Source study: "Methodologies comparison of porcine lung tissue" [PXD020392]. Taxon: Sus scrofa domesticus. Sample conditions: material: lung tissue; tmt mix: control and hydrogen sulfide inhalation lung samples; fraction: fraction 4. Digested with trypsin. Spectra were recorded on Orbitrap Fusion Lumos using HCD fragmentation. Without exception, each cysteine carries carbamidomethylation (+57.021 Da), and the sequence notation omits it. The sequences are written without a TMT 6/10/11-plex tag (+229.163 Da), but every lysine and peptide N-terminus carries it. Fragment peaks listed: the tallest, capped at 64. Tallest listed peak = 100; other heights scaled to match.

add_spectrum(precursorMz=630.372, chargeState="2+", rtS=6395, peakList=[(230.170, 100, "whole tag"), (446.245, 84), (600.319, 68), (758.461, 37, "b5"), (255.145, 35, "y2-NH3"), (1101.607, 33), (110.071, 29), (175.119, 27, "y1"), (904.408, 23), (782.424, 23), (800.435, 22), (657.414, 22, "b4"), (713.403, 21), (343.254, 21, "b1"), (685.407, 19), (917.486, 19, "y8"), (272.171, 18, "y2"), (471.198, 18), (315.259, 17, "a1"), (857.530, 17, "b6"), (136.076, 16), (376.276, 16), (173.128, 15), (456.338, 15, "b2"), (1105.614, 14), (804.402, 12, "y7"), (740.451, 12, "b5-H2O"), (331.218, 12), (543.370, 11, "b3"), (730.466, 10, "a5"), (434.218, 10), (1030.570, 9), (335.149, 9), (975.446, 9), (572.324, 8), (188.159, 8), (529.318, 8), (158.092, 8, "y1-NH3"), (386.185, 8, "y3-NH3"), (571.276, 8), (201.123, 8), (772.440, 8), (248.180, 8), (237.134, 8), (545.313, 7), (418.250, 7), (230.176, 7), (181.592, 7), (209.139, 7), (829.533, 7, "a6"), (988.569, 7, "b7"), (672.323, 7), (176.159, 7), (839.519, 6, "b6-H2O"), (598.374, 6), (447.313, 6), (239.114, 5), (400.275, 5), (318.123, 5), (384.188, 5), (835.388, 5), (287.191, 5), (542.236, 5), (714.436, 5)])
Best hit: LLSNTVMPR
Posterior probability: 0.99
Could also be: none
Formula: C52[13C]4H99N14[15N]O15S
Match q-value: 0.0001
Residues the ladder does not order: none